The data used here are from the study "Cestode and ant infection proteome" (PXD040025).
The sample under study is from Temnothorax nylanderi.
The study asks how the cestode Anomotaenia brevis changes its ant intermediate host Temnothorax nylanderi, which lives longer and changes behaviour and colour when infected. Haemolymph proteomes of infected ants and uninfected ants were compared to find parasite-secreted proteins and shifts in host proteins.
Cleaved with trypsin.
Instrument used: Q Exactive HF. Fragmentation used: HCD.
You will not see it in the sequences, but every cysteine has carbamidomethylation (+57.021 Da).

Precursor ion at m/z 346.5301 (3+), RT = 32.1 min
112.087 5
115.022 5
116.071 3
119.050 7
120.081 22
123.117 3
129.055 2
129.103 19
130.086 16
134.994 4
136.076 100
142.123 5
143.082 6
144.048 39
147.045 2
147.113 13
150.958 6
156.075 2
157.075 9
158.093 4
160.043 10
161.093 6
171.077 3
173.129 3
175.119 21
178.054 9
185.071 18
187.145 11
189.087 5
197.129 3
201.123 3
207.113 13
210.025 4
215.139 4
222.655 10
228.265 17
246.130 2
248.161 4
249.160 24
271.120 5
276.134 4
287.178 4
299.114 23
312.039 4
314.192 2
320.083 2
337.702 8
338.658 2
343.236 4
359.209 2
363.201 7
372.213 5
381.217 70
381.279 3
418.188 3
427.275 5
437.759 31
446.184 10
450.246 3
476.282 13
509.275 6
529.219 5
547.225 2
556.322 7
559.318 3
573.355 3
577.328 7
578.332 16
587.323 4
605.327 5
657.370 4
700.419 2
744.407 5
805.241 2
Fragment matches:
ion	m/z
R-NH3 immonium	112.087
Y immonium	136.076
y1-NH3	158.093
internal ST-CO	161.093
internal ST-H2O	171.077
internal IS-CO	173.129
y1	175.119
internal ST	189.087
internal IS	201.123
y3^2	222.655
a2	249.160
y4^2	287.178
y2-NH3	314.192
y5^2	337.702
y6-H2O^2	372.213
y6^2	381.217
y3-NH3	427.275
y7^2	437.759
y4-NH3	556.322
y5-NH3	657.370
y6-NH3	744.407
Match: YISTELRR (high)
Modified residues: none
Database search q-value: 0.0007
Protein match: Transferrin-like domain-containing protein (DBV15_07939, A0A4S2KWE0)
Protein positions: 1925-1932
Residues whose order the peaks leave open: L6-R7